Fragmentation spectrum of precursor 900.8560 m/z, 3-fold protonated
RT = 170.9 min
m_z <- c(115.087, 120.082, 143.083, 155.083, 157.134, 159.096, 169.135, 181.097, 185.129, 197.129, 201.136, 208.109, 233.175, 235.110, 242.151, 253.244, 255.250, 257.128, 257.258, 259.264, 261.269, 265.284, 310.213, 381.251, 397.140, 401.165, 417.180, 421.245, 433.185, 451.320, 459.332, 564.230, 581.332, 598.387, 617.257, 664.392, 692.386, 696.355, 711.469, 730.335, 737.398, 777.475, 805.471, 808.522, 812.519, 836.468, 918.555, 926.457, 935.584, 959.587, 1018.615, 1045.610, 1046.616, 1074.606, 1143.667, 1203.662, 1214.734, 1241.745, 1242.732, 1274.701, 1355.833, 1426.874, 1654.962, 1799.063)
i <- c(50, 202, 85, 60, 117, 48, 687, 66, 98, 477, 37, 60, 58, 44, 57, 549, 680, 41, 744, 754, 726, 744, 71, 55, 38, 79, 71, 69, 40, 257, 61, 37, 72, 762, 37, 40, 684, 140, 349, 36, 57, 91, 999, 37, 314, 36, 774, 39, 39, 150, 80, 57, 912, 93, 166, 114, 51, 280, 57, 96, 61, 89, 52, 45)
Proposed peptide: [+304.2071]-TSQAILQPVLAAEDFTIFK[+304.2071] (prob. 99%)
Elemental formula: C113[13C]14H204N24[15N]4O35
Calculated monoisotopic mass: 2699.5395 Da
Precursor error: +2.5 ppm
Intensity explained: 58%
Bond coverage: 15 of 18
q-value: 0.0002
Measured neutral mass: 2699.546 Da
Fragment assignments: 451.320 [y1 +K[+304.2071]], 598.387 [y2 +F], 711.469 [y3 +I], 812.519 [y4 +T], 959.587 [y5 +F], 1074.606 [y6 +D], 1203.662 [y7 +E], 1274.701 [y8 +A], 1654.962 [y12], 692.386 [b4], 805.471 [b5 +I], 918.555 [b6 +L], 1046.616 [b7 +Q], 1143.667 [b8 +P], 1242.732 [b9 +V], 1355.833 [b10 +L], 1426.874 [b11 +A], 664.392 [a4], 777.475 [a5], 1018.615 [a7], 1214.734 [a9], 115.087 [internal-AA-CO], 143.083 [internal-AA], 157.134 [internal-AI-CO], 169.135 [internal-PV-CO], 185.129 [internal-AI], 197.129 [internal-PV], 242.151 [internal-LQ], 310.213 [internal-PVL], 381.251 [internal-PVLA], 581.332 [internal-PVLAAE], 120.082 [Imm-F]

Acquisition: Sample source (organism): Cricetulus griseus. The enzyme used for digestion was trypsin. Instrument for these spectra: timsTOF Pro.